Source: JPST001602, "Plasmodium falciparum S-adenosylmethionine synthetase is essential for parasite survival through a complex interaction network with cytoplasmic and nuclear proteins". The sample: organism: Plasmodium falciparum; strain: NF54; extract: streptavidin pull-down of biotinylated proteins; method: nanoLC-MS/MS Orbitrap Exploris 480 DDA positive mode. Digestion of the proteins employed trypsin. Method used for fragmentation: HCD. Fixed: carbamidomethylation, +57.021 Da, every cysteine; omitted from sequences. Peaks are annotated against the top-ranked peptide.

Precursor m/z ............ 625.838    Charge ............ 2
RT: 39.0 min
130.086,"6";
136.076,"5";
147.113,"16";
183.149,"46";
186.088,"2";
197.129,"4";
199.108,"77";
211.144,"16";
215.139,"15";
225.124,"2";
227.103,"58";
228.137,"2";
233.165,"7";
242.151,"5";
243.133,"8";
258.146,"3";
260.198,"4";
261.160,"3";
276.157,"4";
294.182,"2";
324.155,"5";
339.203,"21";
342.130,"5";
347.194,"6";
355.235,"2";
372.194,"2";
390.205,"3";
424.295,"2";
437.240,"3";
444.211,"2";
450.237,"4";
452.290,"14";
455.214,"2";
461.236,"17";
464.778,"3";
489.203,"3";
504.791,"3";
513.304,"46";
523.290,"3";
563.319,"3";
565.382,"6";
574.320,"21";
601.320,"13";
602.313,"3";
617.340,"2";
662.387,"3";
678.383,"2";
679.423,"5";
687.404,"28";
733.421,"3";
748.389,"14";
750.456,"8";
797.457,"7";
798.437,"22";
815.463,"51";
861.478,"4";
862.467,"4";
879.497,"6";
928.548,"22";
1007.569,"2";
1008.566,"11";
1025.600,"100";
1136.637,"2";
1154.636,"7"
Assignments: y1-NH3 (130.086), y1 (147.113), a2 (215.139), b2-H2O (225.124), b2 (243.133), y2 (260.198), b3-H2O (372.194), b3 (390.205), y5 (601.320), y6 (748.389), y7 (861.478)
Peptide: ELFIFPEDIK
Confidence: 90%
Mods: none; Chemical formula: C61H91N11O17; Bond coverage: 6 of 9; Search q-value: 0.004; Observed mass: 1249.661 Da